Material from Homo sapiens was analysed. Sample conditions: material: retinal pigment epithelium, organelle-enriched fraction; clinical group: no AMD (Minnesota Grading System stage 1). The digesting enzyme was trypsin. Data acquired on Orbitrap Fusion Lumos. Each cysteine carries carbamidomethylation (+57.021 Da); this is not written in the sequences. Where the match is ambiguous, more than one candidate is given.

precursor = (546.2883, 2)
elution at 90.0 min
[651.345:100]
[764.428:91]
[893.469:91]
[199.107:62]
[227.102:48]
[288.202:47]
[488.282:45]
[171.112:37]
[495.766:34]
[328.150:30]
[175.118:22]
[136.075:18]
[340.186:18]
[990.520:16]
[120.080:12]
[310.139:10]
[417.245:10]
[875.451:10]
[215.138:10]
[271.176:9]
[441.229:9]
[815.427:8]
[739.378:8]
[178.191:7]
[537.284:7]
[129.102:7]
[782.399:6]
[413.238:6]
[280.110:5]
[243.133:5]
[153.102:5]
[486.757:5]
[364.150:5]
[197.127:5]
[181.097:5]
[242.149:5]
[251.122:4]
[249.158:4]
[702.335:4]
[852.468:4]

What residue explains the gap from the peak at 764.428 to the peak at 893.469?
Spacing 129.041 -> glutamate (E), residue mass 129.043.

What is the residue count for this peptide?
9 amino acid residues.

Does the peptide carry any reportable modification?
No, none to report.

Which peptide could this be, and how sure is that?
TPELYAELR
Certainty: almost certain

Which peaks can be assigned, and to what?
y1 at 175.118, y2 at 288.202, y3 at 417.245, y4 at 488.282, y5 at 651.345, y6 at 764.428, y7 at 893.469, y8 at 990.520, y8++ at 495.766, b2 at 199.107, b3 at 328.150, b4 at 441.229, y2-NH3 at 271.176, y7-H2O at 875.451, y8-H2O++ at 486.757, b2-H2O at 181.097, b3-H2O at 310.139, a2 at 171.112, a4 at 413.238, parent-H2O++ at 537.284, int. EL-CO at 215.138, int. PE at 227.102, int. EL at 243.133, int. PEL at 340.186, int. YAE at 364.150, Imm-Y at 136.075

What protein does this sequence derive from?
Creatine kinase B-type (CKB, P12277), residues 35 to 43.

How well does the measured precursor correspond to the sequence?
From the calculated m/z, 546.2902, an error of -3.5 ppm follows.

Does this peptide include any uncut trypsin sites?
No.